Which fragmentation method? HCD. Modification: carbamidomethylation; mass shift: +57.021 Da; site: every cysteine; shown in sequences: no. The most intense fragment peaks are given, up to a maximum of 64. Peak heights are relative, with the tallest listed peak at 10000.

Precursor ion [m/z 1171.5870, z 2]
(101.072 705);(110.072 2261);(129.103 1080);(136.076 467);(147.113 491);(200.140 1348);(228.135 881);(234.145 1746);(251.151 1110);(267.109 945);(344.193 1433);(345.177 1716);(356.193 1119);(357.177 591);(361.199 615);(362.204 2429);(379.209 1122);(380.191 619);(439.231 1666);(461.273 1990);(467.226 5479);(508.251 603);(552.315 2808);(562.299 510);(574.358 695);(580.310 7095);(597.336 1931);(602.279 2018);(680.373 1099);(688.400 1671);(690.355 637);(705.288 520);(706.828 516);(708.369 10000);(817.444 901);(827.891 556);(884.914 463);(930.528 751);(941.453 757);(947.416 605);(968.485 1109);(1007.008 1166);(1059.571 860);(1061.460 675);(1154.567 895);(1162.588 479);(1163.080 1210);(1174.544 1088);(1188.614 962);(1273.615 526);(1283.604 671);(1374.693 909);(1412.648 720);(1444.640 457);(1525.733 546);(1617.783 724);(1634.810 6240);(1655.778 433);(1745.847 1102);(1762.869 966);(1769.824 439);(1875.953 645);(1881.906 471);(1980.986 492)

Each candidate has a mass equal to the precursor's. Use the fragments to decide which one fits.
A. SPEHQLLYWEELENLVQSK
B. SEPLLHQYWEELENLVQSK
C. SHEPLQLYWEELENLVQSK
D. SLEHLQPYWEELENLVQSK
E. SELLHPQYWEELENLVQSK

D, peptide SLEHLQPYWEELENLVQSK.

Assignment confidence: almost certain
Ions assigned: 101.072: Q immonium | 110.072: H immonium | 129.103: y1-H2O | 136.076: Y immonium | 147.113: y1 | 200.140: internal-NL-CO | 228.135: internal-NL | 234.145: y2 | 251.151: internal-HL | 267.109: internal-EH | 344.193: y3-H2O | 345.177: y3-NH3 | 357.177: internal-LEN | 362.204: y3 | 379.209: internal-HLQ | 380.191: internal-LEH | 439.231: a4 | 461.273: y4 | 467.226: b4 | 508.251: internal-EHLQ | 552.315: a5 | 562.299: b5-H2O | 574.358: y5 | 580.310: b5 | 680.373: a6 | 688.400: y6 | 690.355: b6-H2O | 705.288: internal-PYWEE | 706.828: b11 2+ | 708.369: b6 | 817.444: y7 | 827.891: b13 2+ | 884.914: b14 2+ | 930.528: y8 | 941.453: b15 2+ | 968.485: b8 | 1007.008: y16 2+ | 1059.571: y9 | 1154.567: b9 | 1162.588: precursor-H2O 2+ | 1163.080: precursor-NH3 2+ | 1188.614: y10 | 1283.604: b10 | 1374.693: y11 | 1412.648: b11 | 1525.733: b12 | 1617.783: y13-NH3 | 1634.810: y13 | 1745.847: y14-NH3 | 1762.869: y14 | 1875.953: y15 | 1881.906: b15 | 1980.986: b16